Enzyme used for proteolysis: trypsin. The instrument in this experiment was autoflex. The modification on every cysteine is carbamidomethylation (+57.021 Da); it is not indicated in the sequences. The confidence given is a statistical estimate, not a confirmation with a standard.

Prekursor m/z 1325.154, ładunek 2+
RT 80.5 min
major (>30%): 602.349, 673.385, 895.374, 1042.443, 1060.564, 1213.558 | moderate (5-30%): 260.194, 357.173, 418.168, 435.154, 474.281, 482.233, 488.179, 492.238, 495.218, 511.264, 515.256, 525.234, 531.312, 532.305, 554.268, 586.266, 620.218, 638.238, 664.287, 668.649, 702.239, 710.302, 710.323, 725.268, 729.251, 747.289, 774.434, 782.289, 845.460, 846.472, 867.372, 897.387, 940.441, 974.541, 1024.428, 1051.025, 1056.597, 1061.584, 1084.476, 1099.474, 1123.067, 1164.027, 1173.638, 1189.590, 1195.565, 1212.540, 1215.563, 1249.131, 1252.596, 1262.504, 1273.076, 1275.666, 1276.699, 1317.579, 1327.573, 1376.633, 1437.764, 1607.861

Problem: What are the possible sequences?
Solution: NASYSDSGLFGIYTISQATAAGDVIK
How sure: confident, 99%

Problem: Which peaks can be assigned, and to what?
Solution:
mz,ion
260.194,y2
531.312,y5
602.349,y6
673.385,y7
774.434,y8
845.460,y9
1060.564,y11
1173.638,y12
1437.764,y14
1607.861,y16
638.238,b6
725.268,b7
782.289,b8
895.374,b9
1042.443,b10
1099.474,b11
1212.540,b12
418.168,b4-H2O
1024.428,b10-H2O